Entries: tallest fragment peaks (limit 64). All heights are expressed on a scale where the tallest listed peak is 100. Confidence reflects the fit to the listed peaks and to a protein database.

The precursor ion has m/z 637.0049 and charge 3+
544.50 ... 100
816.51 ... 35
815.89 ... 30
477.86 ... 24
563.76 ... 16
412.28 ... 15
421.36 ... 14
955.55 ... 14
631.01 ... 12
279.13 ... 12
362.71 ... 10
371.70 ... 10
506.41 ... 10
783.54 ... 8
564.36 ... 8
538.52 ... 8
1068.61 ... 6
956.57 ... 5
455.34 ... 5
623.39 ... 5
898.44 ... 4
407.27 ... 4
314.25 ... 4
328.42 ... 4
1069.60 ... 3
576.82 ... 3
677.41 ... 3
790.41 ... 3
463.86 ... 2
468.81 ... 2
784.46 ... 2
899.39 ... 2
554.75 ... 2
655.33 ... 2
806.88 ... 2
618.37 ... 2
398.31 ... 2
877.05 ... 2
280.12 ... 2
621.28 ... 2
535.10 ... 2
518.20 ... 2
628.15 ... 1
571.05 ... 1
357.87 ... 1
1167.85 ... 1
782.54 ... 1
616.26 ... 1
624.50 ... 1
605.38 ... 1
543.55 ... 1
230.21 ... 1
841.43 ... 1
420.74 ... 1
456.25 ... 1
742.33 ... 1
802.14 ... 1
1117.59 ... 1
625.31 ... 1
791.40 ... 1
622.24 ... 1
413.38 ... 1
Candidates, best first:
1) [+229.1629]-C[+57.0215]QHSVLGDFK[+229.1629]PY 99%
Mods: a TMT 6/10/11-plex tag on the N-terminus, carbamidomethylation on C1 and a TMT 6/10/11-plex tag on K10
Elemental formula: C81[13C]8H135N19[15N]2O23S
Calculated mass: 1907.9969 Da
Error: -2.1 ppm
Backbone bonds with an ion: 7 of 11
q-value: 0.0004
From protein: Glycine N-methyltransferase (Gnmt, P13255)
Observed mass: 1907.993 Da
Cleavage: one end was not made by the enzyme
Residues whose order the peaks leave open: C1-H3, F9-K10, P11-Y12
Identified fragments:
544.50 ... 100 b_10+++
816.51 ... 35 ?
815.89 ... 30 b_10++
477.86 ... 24 b_6++
563.76 ... 16 b_8++
412.28 ... 15 b_5-H2O++
421.36 ... 14 b_5++
955.55 ... 14 y_6
631.01 ... 12 prec-H2O+++
279.13 ... 12 y_2
362.71 ... 10 b_4-H2O++
371.70 ... 10 b_4++
506.41 ... 10 b_7++
783.54 ... 8 y_4
564.36 ... 8 ?
538.52 ... 8 ?
1068.61 ... 6 y_7
956.57 ... 5 y_6 isotope
455.34 ... 5 ?
623.39 ... 5 ?
898.44 ... 4 y_5
407.27 ... 4 ?
314.25 ... 4 ?
328.42 ... 4 b_3++
1069.60 ... 3 y_7 isotope
576.82 ... 3 ?
677.41 ... 3 ?
790.41 ... 3 ?
463.86 ... 2 ?
468.81 ... 2 b_6-H2O++
784.46 ... 2 y_4 isotope
899.39 ... 2 y_5 isotope
554.75 ... 2 b_8-H2O++
655.33 ... 2 b_3
806.88 ... 2 ?
618.37 ... 2 ?
398.31 ... 2 ?
877.05 ... 2 ?
280.12 ... 2 ?
621.28 ... 2 ?
535.10 ... 2 ?
518.20 ... 2 ?
628.15 ... 1 ?
571.05 ... 1 ?
357.87 ... 1 ?
1167.85 ... 1 ?
782.54 ... 1 ?
616.26 ... 1 ?
624.50 ... 1 ?
605.38 ... 1 ?
543.55 ... 1 ?
230.21 ... 1 ?
841.43 ... 1 ?
420.74 ... 1 ?
456.25 ... 1 ?
742.33 ... 1 ?
802.14 ... 1 ?
1117.59 ... 1 ?
625.31 ... 1 ?
791.40 ... 1 ?
622.24 ... 1 ?
413.38 ... 1 ?

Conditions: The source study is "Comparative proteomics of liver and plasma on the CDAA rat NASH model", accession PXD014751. Derived from Rattus norvegicus. The proteins underwent trypsin digestion. Spectra were recorded on Orbitrap Fusion Lumos using CID fragmentation. The fragment scans are low resolution (about ±0.5 m/z).